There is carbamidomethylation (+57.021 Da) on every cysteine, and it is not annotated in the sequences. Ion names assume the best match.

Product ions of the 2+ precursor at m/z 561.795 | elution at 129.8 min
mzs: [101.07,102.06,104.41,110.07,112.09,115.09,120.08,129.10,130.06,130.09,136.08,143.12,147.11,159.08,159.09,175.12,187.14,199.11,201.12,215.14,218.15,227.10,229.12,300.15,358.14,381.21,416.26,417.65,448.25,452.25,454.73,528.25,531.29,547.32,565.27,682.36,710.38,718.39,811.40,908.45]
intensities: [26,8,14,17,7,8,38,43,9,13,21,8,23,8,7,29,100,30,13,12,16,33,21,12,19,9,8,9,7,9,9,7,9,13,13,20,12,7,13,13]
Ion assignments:
mz,ion
147.11,y1
218.15,y2
381.21,y3
452.25,y4
682.36,y6
811.40,y7
908.45,y8
454.73,y8^2
215.14,b2
129.10,y1-18
130.09,y1-17
201.12,y2-17
187.14,a2
358.14,internal PEM
528.25,internal PEMVA
102.06,imm(E)
136.08,imm(Y)
First choice: TLPEMVAYAK (firm)
Modified residues: none; Molecular formula: C51H83N11O15S; Theoretical neutral mass: 1121.5791 Da; Bond coverage: 7 of 9; Protein match: Tripartite tricarboxylate transporter family receptor (L490_1384, A0ABR4R8L5); Species: Bordetella bronchiseptica

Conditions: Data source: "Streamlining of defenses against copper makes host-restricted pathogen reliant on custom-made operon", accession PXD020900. Sample source (organism): Bordetella bronchiseptica. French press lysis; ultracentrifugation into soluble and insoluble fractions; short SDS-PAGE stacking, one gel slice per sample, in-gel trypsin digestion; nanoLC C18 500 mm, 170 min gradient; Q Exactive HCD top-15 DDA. Proteins were proteolysed with trypsin. For these measurements the instrument was Q Exactive.